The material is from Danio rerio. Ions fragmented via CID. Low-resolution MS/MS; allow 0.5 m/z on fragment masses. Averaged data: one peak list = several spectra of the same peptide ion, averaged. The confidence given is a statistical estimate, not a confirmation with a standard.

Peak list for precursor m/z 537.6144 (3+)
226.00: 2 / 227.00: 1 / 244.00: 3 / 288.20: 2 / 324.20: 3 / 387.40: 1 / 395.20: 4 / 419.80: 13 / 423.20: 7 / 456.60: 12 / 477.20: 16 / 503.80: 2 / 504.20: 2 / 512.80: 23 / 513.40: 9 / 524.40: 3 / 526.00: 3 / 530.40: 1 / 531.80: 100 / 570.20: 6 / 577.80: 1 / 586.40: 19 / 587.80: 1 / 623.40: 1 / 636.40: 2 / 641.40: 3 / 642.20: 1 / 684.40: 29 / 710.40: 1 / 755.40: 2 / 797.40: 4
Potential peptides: {"QDPVFADTNVHVLR": 0.99}
Molecular formula: C71H111N21O22; Backbone bonds with an ion: 6 of 13
Annotated peaks:
226.00: 2 (b(2)-H2O+) / 227.00: 1 (?) / 244.00: 3 (b(2)+) / 288.20: 2 (?) / 324.20: 3 (b(3)-NH3+) / 387.40: 1 (?) / 395.20: 4 (?) / 419.80: 13 (y(7)++) / 423.20: 7 (b(4)-NH3+) / 456.60: 12 (y(12)+++) / 477.20: 16 (y(8)++) / 503.80: 2 (y(9)-H2O++) / 504.20: 2 (?) / 512.80: 23 (y(9)++) / 513.40: 9 (?) / 524.40: 3 (y(4)+) / 526.00: 3 (?) / 530.40: 1 (?) / 531.80: 100 (parent-H2O+++) / 570.20: 6 (b(5)-NH3+) / 577.80: 1 (?) / 586.40: 19 (y(10)++) / 587.80: 1 (?) / 623.40: 1 (?) / 636.40: 2 (?) / 641.40: 3 (b(6)-NH3+) / 642.20: 1 (?) / 684.40: 29 (y(12)++) / 710.40: 1 (?) / 755.40: 2 (b(7)-H2O+) / 797.40: 4 (?)